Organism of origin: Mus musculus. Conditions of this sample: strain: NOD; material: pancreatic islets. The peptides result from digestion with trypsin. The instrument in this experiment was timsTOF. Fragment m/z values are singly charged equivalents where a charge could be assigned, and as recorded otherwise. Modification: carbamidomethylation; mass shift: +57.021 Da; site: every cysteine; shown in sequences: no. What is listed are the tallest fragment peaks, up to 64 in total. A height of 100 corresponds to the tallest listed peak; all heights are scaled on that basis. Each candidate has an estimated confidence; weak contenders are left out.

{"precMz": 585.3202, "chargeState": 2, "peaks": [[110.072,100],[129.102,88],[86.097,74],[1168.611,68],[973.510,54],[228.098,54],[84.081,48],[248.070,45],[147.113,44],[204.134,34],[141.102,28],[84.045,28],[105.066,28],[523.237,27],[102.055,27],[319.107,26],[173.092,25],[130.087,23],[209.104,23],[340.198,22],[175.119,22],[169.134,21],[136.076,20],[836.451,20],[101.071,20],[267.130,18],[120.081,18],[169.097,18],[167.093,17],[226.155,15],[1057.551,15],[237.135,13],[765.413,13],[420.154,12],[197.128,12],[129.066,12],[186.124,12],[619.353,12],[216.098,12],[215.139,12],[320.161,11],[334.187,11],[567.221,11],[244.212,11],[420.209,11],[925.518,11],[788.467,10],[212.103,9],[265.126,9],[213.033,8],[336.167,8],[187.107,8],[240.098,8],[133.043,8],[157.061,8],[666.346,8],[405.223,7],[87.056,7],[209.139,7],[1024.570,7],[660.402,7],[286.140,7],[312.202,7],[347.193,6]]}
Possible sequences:
1. PVHAVFVSEGK (prob. 99%)
PTMs: none
Share of listed intensity explained: 42%
Protein: Coronin-1A (Coro1a, O89053)
Residues: 223-233
Taxon: Mus musculus
Residues the ladder does not order: P1-V2, F6-V7, S8-E9
Marked peaks: 147.113 y1; 204.134 y2; 420.209 y4; 666.346 y6; 765.413 y7; 836.451 y8; 973.510 y9; 197.128 b2; 334.187 b3; 405.223 b4; 129.102 y1-H2O; 130.087 y1-NH3; 186.124 y2-H2O; 187.107 y2-NH3; 169.134 a2; 84.045 imm(E-H2O); 84.081 imm(K-NH3); 102.055 imm(E); 110.072 imm(H); 120.081 imm(F)